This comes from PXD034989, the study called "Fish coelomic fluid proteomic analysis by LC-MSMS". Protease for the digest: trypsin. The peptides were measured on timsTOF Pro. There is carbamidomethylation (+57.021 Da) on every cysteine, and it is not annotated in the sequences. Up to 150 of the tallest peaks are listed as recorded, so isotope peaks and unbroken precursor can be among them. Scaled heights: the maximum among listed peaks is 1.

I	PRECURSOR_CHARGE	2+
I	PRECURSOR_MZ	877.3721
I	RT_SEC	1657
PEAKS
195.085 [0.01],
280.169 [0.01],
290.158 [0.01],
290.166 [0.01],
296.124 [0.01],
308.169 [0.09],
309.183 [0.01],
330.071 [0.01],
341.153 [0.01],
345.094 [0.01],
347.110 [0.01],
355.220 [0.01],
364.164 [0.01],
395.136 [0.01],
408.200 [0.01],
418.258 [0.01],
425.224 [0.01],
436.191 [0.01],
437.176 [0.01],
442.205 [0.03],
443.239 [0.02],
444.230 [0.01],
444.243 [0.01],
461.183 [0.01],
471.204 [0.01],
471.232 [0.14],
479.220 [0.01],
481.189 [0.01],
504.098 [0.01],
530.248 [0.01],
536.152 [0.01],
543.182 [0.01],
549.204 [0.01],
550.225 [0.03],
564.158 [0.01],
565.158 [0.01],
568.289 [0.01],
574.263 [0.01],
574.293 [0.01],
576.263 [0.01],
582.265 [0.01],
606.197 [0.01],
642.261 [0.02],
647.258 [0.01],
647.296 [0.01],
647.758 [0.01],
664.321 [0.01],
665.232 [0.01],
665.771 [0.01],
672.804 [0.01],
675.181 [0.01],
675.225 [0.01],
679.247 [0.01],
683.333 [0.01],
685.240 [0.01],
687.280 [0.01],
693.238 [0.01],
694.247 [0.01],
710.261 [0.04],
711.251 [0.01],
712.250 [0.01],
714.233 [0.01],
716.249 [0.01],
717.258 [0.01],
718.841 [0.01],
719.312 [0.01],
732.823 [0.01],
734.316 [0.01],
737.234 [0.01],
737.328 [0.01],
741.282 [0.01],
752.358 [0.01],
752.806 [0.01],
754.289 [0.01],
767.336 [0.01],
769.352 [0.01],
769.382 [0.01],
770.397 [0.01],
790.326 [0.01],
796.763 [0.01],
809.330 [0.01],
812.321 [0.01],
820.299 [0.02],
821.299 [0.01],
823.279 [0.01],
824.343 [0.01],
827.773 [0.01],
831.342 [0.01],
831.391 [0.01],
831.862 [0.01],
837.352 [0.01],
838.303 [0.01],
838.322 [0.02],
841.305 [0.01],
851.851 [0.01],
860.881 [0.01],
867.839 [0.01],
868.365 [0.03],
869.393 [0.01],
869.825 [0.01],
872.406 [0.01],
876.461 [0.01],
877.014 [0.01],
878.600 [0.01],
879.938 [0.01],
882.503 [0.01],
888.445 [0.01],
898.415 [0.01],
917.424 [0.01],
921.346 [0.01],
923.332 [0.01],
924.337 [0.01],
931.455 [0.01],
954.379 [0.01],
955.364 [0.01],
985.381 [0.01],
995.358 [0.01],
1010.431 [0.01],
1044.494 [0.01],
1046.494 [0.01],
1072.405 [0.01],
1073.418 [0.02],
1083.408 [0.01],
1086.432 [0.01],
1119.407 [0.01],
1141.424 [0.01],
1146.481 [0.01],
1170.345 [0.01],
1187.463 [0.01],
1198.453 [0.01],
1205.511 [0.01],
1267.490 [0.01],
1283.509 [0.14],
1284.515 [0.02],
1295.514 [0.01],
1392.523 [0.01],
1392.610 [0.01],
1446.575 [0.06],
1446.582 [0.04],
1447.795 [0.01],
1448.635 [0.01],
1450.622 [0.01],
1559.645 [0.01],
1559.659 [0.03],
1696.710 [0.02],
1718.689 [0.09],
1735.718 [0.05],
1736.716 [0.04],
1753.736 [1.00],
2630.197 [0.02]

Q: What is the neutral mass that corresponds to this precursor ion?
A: 1752.730 Da, found by subtracting 1.00728 from the m/z and multiplying the difference by 2.

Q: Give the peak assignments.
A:
| m/z | ion |
|---|---|
| 195.085 | b2 |
| 290.158 | b3-H2O |
| 308.169 | b3 |
| 364.164 | y3 |
| 443.239 | a4 |
| 444.243 | a4 13C |
| 471.232 | b4 |
| 550.225 | y5 |
| 568.289 | b5 |
| 574.263 | int. PNSFQ |
| 642.261 | y11^2 |
| 664.321 | b6-H2O |
| 687.280 | b12-NH3^2 |
| 693.238 | y6-NH3 |
| 710.261 | y6 |
| 769.352 | b7 |
| 820.299 | y7-H2O |
| 821.299 | y7-H2O 13C |
| 838.322 | y7 |
| 868.365 | parent-H2O^2 |
| 898.415 | b8-H2O |
| 985.381 | y8 |
| 1044.494 | b9 |
| 1072.405 | y9 |
| 1283.509 | y11 |
| 1284.515 | y11 13C |
| 1446.575 | y12 |
| 1559.659 | y13 |
| 1696.710 | y14 |
| 1753.736 | parent |

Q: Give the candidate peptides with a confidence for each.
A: GHLYPNSFQCGEGCK
ID confidence: 99%

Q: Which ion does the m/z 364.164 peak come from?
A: What appears at m/z 364.164 is y3, namely the last 3 residues (GCK), charge 1+.

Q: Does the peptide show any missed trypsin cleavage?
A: No missed sites.

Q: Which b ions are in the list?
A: b2, b3, b4, b5, b7 and b9.

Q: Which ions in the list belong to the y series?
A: y3, y5, y6, y7, y8, y9, y11, y12, y13 and y14.